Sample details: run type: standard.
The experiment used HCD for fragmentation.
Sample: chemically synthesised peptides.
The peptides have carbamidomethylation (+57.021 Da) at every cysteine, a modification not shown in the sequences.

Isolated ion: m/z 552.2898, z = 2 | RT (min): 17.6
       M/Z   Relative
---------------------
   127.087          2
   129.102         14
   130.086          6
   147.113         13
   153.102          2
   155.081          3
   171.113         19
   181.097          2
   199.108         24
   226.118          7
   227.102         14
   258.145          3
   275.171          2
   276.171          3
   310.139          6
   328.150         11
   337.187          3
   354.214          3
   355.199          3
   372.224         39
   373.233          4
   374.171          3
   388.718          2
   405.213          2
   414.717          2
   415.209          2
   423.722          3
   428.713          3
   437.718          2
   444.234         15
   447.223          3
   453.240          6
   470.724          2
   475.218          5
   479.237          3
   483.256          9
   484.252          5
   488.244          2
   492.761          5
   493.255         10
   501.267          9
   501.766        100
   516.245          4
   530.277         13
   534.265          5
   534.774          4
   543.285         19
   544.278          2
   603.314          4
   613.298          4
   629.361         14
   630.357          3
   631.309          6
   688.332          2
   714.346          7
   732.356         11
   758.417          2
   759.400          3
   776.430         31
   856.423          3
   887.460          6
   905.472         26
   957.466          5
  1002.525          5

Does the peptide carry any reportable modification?
Modifications to report: none.

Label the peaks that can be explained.
y1 (147.113); y2 (275.171); y3 (372.224); y4 (501.267); y5 (629.361); y6 (776.430); y6 2+ (388.718); y7 (905.472); y7 2+ (453.240); y8 (1002.525); y8 2+ (501.766); b2 (199.108); b3 (328.150); b4 (475.218); b5 (603.314); b6 (732.356); b7 2+ (415.209); b8 (957.466); b8 2+ (479.237); y1-H2O (129.102); y1-NH3 (130.086); y2-NH3 (258.145); y3-H2O (354.214); y3-NH3 (355.199); y4-H2O (483.256); y6-H2O (758.417); y6-NH3 (759.400); y7-H2O (887.460); y7-H2O 2+ (444.234); y8-H2O 2+ (492.761); y8-NH3 2+ (493.255); b2-H2O (181.097); b3-H2O (310.139); b6-H2O (714.346); b8-NH3 2+ (470.724); a2 (171.113); a4 (447.223); precursor-H2O 2+ (543.285); int(PQ) (226.118); int(PE) (227.102); int(FK) (276.171); int(PEF) (374.171); int(EFK) (405.213); int(PEFKE) (631.309)

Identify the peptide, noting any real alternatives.
TPEFKEPQK
How sure: very strong, 99%